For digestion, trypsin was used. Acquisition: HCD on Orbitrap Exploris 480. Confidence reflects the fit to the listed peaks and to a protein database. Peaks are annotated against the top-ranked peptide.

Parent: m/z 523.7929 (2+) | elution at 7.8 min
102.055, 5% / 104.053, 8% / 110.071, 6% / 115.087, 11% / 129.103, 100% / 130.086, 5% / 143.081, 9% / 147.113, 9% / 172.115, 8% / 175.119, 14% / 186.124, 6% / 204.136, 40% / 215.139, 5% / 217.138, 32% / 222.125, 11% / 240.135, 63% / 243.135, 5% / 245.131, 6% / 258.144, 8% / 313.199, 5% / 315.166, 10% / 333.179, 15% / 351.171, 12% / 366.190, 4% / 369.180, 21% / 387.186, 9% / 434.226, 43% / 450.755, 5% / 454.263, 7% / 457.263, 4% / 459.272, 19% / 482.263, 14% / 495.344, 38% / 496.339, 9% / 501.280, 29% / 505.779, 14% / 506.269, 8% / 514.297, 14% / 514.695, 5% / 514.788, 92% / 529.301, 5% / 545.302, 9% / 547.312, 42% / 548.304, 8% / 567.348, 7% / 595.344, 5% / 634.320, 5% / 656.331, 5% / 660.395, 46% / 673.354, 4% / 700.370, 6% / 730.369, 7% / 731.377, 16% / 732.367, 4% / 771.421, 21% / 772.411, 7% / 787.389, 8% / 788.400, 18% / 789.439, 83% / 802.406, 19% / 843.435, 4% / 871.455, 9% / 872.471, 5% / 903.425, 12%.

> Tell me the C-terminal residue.
Lysine, symbol K.

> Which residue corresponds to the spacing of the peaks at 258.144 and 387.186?
The match is glutamate (E): gap 129.042, residue mass 129.043.

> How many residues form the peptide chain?
9 residues long.

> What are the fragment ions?
147.113 y(1)+ +K, 204.136 y(2)+ +G, 333.179 y(3)+ +E, 434.226 y(4)+ +T, 547.312 y(5)+ +L, 660.395 y(6)+ +L, 789.439 y(7)+ +E, 459.272 y(8)++ +K, 258.144 b(2)+ +EK, 387.186 b(3)+ +E, 129.103 y(1)-H2O+, 130.086 y(1)-NH3+, 186.124 y(2)-H2O+, 315.166 y(3)-H2O+, 529.301 y(5)-H2O+, 771.421 y(7)-H2O+, 772.411 y(7)-NH3+, 450.755 y(8)-NH3++, 240.135 b(2)-H2O+, 369.180 b(3)-H2O+, 482.263 b(4)-H2O+, 595.344 b(5)-H2O+, 102.055 a(1)+, 514.788 parent-H2O++, 215.139 int. LT, 243.135 int. EL

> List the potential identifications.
{"EKELLTEGK": "very strong, 99%"}

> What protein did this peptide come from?
CRISPR type III-B/RAMP module-associated protein Cmr5 (DEACI_0429, A0A8S0WHN3), residues 91 to 99.

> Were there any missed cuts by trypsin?
1, C-terminal to K2.